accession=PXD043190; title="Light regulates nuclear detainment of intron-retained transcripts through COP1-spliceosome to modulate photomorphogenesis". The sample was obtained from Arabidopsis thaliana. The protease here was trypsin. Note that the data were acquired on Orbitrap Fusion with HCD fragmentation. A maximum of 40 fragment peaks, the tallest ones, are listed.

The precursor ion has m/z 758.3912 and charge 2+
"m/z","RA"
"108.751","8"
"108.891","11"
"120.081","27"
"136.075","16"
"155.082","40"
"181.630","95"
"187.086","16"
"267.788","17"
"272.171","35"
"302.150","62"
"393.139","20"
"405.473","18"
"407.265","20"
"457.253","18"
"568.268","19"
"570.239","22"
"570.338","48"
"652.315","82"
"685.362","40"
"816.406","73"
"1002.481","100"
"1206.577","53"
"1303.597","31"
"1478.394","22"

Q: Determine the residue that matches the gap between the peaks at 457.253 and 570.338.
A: The gap is 113.085, which matches leucine or isoleucine (L/I), residue mass 113.084.

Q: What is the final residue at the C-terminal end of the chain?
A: R, arginine.

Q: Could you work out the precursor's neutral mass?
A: Computed: 1514.768 Da. Method: (m/z − 1.00728) × 2.

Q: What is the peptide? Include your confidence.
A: VLPGFWMDIGQPR
Probability correct: 99%
Also possible: none in contention

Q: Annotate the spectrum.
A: 120.081 = imm. F, 155.082 = int. PG, 272.171 = y2, 302.150 = int. PGF, 457.253 = y4, 570.338 = y5, 652.315 = y11^2+, 685.362 = y6, 816.406 = y7, 1002.481 = y8, 1206.577 = y10